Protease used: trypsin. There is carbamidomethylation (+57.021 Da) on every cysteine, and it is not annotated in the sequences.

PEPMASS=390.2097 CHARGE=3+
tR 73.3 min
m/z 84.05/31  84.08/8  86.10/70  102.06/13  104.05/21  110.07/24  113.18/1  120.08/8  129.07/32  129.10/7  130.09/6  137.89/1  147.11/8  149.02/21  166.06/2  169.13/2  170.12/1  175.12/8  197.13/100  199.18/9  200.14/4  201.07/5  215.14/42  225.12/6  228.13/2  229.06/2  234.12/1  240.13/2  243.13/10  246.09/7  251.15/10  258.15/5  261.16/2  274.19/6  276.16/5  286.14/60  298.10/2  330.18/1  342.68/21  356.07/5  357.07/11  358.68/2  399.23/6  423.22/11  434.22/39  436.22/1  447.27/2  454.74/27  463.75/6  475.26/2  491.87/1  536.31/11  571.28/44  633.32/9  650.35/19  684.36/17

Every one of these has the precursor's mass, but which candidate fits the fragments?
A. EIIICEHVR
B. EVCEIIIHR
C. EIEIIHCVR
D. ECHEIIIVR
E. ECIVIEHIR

EIEIIHCVR, candidate C. Tally of matched b and y ions: 4 for A, 1 for B, 10 for C, 2 for D and 1 for E.

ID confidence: 0.99
Peak annotations:
m/z 175.12: y1
m/z 274.19: y2
m/z 434.22: y3
m/z 571.28: y4
m/z 286.14: y4++
m/z 684.36: y5
m/z 342.68: y5++
m/z 399.23: y6++
m/z 463.75: y7++
m/z 243.13: b2
m/z 454.74: y7-H2O++
m/z 225.12: b2-H2O
m/z 102.06: a1
m/z 215.14: a2
m/z 251.15: internal-IH
m/z 298.10: internal-HC
m/z 84.05: Imm-E-H2O
m/z 86.10: Imm-L/I
m/z 110.07: Imm-H